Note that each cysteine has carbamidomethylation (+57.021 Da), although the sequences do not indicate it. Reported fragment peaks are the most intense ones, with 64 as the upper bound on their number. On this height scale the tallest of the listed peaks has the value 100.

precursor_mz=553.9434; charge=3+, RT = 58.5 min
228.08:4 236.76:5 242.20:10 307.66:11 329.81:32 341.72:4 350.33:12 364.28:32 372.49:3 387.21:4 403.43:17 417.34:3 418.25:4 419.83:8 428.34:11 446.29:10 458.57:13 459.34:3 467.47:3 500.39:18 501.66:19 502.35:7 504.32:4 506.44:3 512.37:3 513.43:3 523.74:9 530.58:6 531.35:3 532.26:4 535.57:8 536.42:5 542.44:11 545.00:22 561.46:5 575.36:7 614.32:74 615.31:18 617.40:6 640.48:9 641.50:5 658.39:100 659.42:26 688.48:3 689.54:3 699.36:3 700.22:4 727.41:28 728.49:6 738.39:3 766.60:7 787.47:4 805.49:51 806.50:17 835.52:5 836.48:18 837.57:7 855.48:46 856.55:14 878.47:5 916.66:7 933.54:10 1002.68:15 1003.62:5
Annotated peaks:
- 446.29: y4
- 561.46: y5 +D
- 658.39: y6 +P
- 329.81: y6++
- 805.49: y7 +F
- 403.43: y7++
- 933.54: y8 +Q
- 467.47: y8++
- 523.74: y9++ +I
- 387.21: b3 +M(ox)E(-h2o)Q
- 500.39: b4 +I
- 614.32: b5 +N
- 307.66: b5++
- 727.41: b6 +I
- 364.28: b6++
- 855.48: b7 +Q
- 501.66: b8++ +F
- 640.48: y6-H2O
- 787.47: y7-H2O
- 428.34: y4-H2O or b7++
- 615.31: b5 isotope
- 659.42: y6 isotope
- 728.49: b6 isotope
- 806.50: y7 isotope
- 856.55: b7 isotope
Peptide: M(ox)E(-h2o)QINIQFPDGNKK
Chance of being right: 0.85
Modified residues: oxidation on M1 and dehydration on E2
Molecular formula: C72H114N20O23S
Calculated mass: 1658.8086 Da
Share of listed intensity explained: 70%
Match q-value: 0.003
Protein match: Threonine--tRNA ligase (thrS, A6QHL6)
Protein positions: 1-14
Taxon: Staphylococcus aureus
Residues whose order the peaks leave open: M1-Q3, G11-K14

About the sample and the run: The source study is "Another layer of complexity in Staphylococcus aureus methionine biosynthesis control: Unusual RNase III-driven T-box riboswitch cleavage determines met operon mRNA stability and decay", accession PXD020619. Derived from Staphylococcus aureus subsp. aureus str. Newman. Recorded for this sample: strain: Newman; material: cells; medium: chemically defined medium without methionine; treatment: methionine addition after methionine deprivation; dose: 10 mM methionine; time: 60 min after methionine addition; method: Orbitrap Elite, label-free. The peptides come from proteins digested with trypsin. Fragmented using CID. Fragment tolerance: 0.5 m/z.